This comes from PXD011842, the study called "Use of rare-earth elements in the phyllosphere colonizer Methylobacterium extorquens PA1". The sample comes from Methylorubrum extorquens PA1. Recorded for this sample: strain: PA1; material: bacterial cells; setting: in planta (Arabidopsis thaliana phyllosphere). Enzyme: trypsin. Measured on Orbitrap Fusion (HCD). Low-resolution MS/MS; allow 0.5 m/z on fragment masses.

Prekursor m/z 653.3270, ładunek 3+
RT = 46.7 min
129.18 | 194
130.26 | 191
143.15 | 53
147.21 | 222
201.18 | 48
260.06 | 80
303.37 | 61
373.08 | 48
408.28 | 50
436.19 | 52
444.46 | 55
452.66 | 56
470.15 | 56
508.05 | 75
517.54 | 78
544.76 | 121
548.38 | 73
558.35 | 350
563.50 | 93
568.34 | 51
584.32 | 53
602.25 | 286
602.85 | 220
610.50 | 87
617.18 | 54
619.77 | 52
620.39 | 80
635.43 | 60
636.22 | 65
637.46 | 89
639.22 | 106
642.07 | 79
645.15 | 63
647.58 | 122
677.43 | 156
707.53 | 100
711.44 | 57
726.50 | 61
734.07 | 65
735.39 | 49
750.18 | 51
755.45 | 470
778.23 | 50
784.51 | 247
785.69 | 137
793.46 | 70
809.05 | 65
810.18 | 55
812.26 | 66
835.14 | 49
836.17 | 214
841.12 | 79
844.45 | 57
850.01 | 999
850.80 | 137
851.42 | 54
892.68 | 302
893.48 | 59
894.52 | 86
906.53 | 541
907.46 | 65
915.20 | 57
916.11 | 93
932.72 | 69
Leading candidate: GLDTPRDDRPDDLTMIK (near certain, 99%)
Formula: C81H136N24O30S
Theoretical neutral mass: 1956.9575 Da
Species: Methylorubrum extorquens
Order not fixed by the main ion series: G1-L2, T4-D7, P10-D12
Annotated peaks: 129.18 = y1-H2O, 143.15 = a2, 147.21 = y1, 260.06 = y2, 544.76 = y9 2+, 558.35 = y14 3+, 602.25 = y10 2+, 647.58 = precursor-H2O 3+, 677.43 = b12 2+, 734.07 = b13 2+, 755.45 = b7, 784.51 = b14 2+, 850.01 = b15 2+, 894.52 = y15 2+, 906.53 = b16 2+, 932.72 = y8